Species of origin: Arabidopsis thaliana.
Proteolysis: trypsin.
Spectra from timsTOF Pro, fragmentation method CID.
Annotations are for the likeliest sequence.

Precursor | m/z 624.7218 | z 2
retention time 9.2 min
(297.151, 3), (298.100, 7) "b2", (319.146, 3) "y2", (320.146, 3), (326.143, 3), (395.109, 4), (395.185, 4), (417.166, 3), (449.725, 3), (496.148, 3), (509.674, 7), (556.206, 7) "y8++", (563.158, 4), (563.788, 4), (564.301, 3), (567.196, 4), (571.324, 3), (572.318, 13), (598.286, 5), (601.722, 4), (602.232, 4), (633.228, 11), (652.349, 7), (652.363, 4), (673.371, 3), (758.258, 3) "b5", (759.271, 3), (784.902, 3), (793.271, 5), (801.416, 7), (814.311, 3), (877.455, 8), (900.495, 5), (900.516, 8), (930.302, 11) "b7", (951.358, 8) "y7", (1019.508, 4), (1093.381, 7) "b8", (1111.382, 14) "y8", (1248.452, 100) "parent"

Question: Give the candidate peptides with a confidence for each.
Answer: HC[Carbamidomethyl]HC[Carbamidomethyl]YGDYH (confidence 98%)